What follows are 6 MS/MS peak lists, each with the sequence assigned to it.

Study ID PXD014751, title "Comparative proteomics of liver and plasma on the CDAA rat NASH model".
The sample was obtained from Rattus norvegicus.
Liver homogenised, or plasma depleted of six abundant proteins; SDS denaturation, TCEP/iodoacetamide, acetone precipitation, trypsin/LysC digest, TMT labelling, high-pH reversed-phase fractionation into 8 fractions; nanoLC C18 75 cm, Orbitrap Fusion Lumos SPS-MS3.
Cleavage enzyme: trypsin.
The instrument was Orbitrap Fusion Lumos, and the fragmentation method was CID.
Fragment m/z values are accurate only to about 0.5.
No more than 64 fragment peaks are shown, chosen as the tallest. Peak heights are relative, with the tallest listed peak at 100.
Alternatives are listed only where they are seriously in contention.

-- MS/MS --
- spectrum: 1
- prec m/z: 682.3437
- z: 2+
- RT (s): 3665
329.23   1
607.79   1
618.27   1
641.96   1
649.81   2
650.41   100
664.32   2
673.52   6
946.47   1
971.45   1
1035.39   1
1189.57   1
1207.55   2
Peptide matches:
1) (tmt)-VVM(ox)QNENER 90%
PTMs: a TMT 6/10/11-plex tag on the N-terminus and oxidation on M3
Mass error: -2.6 ppm
Share of listed intensity explained: 8%
Cleavages seen: 3 of 8
From protein: Myosin IF (Myo1f, A0ABK0M395)
Ions assigned: 673.52 = p-H2O²⁺; 946.47 = b6; 329.23 = b1; 1189.57 = b8

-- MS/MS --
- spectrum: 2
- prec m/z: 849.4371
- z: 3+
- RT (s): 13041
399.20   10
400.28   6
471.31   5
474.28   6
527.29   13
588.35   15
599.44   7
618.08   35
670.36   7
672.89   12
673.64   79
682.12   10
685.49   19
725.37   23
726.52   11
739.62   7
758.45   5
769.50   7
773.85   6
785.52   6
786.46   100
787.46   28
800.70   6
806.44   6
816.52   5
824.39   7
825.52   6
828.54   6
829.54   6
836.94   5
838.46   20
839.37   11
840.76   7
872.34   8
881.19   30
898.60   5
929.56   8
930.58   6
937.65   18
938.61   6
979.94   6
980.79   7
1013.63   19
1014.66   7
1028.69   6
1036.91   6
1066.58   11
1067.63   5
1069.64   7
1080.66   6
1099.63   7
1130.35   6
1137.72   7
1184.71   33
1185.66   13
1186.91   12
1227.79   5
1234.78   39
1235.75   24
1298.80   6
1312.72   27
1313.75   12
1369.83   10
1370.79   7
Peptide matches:
1) (tmt)-ENAEIPWDQPAEVLHNWIR 99%
PTMs: a TMT 6/10/11-plex tag on the N-terminus
Mass error: -0.9 ppm
Share of listed intensity explained: 61%
Cleavages seen: 10 of 18
Ions assigned: 786.46 = b5; 1234.78 = y10; 618.08 = y10²⁺; 1184.71 = b8; 881.19 = y14²⁺; 787.46 = b5 iso1; 1312.72 = b9; 1235.75 = y10 iso1; 725.37 = y5; 838.46 = y6; 937.65 = y7 or y15²⁺; 588.35 = y4; 1185.66 = b8 iso1; 527.29 = b3-NH3; 1313.75 = b9 iso1; 672.89 = y11-H2O²⁺; 1066.58 = y8; 839.37 = y6 iso1; 726.52 = y5 iso1; 682.12 = y11²⁺; 1137.72 = y9; 1069.64 = b7; 739.62 = y12²⁺; 769.50 = b5-NH3; 979.94 = b15²⁺; 474.28 = y3; 758.45 = a5; 1067.63 = y8 iso1

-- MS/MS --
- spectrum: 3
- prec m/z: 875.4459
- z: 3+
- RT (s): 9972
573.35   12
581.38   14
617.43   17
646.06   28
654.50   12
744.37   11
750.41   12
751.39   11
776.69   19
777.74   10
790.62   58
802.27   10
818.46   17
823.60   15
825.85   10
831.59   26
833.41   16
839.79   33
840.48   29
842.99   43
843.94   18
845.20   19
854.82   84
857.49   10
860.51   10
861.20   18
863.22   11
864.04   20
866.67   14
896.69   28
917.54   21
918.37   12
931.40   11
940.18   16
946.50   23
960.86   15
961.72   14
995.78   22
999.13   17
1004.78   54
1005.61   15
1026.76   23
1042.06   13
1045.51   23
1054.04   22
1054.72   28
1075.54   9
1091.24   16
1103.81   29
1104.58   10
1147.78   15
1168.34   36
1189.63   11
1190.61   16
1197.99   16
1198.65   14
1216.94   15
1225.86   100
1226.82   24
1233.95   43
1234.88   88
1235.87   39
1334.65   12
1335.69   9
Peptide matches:
1) (tmt)-TLEC(cam)AK(tmt)EC(cam)EVLSEVVEDR 99%
PTMs: a TMT 6/10/11-plex tag on the N-terminus, carbamidomethylation on C4, a TMT 6/10/11-plex tag on K6 and carbamidomethylation on C8
Mass error: -3.1 ppm
Share of listed intensity explained: 40%
Cleavages seen: 14 of 17
From protein: Serine dehydratase-like (Sdsl, A0A6N3IN21)
Ions assigned: 1225.86 = b17²⁺; 790.62 = b9²⁺; 1004.78 = b13²⁺; 1168.34 = b16²⁺; 839.79 = b10²⁺; 1103.81 = b15²⁺; 896.69 = b11²⁺; 646.06 = b7²⁺; 946.50 = y8 or y14²⁺; 1026.76 = y15²⁺; 1045.51 = y9; 1054.04 = b14²⁺; 617.43 = y5; 940.18 = b12²⁺; 1091.24 = y16²⁺; 833.41 = y7; 1147.78 = y17²⁺; 581.38 = b6²⁺; 573.35 = b3; 1334.65 = y11; 1335.69 = y11 iso1

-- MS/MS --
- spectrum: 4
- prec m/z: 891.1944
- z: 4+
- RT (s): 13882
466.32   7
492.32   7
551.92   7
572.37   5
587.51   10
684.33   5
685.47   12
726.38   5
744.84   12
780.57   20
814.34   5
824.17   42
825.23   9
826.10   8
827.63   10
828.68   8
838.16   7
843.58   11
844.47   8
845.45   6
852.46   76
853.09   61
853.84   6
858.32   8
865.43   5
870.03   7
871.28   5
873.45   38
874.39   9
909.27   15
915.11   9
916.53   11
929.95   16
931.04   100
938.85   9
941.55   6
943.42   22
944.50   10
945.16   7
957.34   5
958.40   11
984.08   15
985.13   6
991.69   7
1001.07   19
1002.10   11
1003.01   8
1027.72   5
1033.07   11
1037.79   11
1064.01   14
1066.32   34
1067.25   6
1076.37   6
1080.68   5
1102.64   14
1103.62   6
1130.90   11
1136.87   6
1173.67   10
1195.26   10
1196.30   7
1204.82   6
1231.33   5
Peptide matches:
1) (tmt)-GATLIC(cam)AWAEEGADALGPDGQLLHSDAFPPPR 99%
PTMs: a TMT 6/10/11-plex tag on the N-terminus and carbamidomethylation on C6
Mass error: -2.1 ppm
Share of listed intensity explained: 44%
Cleavages seen: 14 of 31
Ions assigned: 852.46 = y16²⁺; 824.17 = y15²⁺; 873.45 = b15²⁺; 1066.32 = y21²⁺; 780.57 = b13²⁺; 929.95 = b16²⁺; 909.27 = y17²⁺; 1102.64 = b8; 685.47 = b5; 843.58 = y16-H2O²⁺; 958.40 = b17²⁺; 916.53 = b7; 1130.90 = y22²⁺; 1037.79 = y20²⁺; 827.63 = b6-H2O; 587.51 = b9²⁺; 1195.26 = y23²⁺; 1173.67 = b9; 466.32 = y4; 1103.62 = b8 iso1; 572.37 = b4; 684.33 = y6

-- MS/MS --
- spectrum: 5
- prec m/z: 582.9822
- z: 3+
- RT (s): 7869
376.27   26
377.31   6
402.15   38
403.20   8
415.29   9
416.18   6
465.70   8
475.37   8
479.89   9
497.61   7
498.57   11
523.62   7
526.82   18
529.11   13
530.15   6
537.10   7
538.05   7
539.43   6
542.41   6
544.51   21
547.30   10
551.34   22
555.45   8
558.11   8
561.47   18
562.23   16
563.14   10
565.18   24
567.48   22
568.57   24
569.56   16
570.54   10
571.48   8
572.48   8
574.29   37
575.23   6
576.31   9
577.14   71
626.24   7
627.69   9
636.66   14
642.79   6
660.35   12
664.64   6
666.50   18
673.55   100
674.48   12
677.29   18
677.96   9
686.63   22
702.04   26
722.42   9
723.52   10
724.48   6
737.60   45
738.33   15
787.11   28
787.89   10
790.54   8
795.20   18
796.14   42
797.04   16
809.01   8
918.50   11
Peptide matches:
1) (tmt)-GDTAVREELMAAVR 99%
PTMs: a TMT 6/10/11-plex tag on the N-terminus
Mass error: -2.8 ppm
Share of listed intensity explained: 44%
Cleavages seen: 10 of 13
From protein: 26S proteasome non-ATPase regulatory subunit 6 (Psmd6, Q6PCT9)
Ions assigned: 673.55 = y12²⁺; 577.14 = p-H2O³⁺; 737.60 = b12²⁺; 402.15 = b2; 574.29 = b4; 787.11 = b13²⁺; 702.04 = b11²⁺; 544.51 = b8²⁺; 666.50 = b10²⁺; 660.35 = y6; 918.50 = y8; 547.30 = y5; 479.89 = b7²⁺; 415.29 = b6²⁺; 403.20 = b2 iso1; 475.37 = a3; 575.23 = b4 iso1

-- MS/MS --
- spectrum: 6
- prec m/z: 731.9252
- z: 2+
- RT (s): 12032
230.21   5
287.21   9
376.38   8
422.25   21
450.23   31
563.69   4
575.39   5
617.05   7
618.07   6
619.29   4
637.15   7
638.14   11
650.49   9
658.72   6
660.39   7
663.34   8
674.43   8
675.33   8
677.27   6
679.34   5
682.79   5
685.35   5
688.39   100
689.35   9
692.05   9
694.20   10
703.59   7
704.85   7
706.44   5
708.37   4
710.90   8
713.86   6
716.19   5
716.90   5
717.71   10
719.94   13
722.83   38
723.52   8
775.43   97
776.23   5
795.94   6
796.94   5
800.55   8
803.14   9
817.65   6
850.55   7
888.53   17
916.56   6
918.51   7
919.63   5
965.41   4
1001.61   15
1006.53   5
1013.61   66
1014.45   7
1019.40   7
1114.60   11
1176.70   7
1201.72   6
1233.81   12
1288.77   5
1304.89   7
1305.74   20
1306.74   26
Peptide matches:
1) (tmt)-GYPIDILLSSR 99%
PTMs: a TMT 6/10/11-plex tag on the N-terminus
Mass error: -2.4 ppm
Share of listed intensity explained: 57%
Cleavages seen: 10 of 10
From protein: Flavin-containing monooxygenase 5 (Fmo5, Q8K4C0)
Ions assigned: 688.39 = y6; 775.43 = b5; 1013.61 = y9; 722.83 = p-H2O²⁺; 450.23 = b2; 422.25 = a2; 888.53 = b6; 1001.61 = b7; 1114.60 = b8; 689.35 = y6 iso1; 287.21 = b1; 1176.70 = y10; 1014.45 = y9 iso1; 660.39 = b4; 1201.72 = b9; 916.56 = y8; 1288.77 = b10; 575.39 = y5